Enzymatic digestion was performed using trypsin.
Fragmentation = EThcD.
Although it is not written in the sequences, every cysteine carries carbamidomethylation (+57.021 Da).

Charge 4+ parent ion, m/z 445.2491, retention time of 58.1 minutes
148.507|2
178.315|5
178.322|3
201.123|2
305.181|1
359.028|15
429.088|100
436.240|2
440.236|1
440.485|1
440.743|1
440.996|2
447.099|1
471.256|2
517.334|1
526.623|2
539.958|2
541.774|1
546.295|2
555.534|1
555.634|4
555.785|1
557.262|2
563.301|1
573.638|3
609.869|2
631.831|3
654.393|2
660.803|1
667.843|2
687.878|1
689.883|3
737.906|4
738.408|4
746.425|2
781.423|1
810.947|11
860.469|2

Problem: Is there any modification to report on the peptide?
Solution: No, none.

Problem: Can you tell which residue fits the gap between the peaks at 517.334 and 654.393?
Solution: That is a gap of 137.059, so it matches histidine (H) (residue mass 137.059).

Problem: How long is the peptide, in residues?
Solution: 15 residues in total.

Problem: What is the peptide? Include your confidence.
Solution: LSSLVHLTPRPCLER 0.99

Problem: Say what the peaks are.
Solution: y13³⁺ at 526.623; y14³⁺ at 555.634; z9²⁺ at 563.301; z10²⁺ at 631.831; z13²⁺ at 781.423; b2 at 201.123; b13²⁺ at 737.906; c3 at 305.181; c5 at 517.334; c6 at 654.393; c11²⁺ at 609.869; c12²⁺ at 689.883; c13²⁺ at 746.425; c14²⁺ at 810.947; p-H2O⁴⁺ at 440.743; p-NH3⁴⁺ at 440.996; b13²⁺ M+1 at 738.408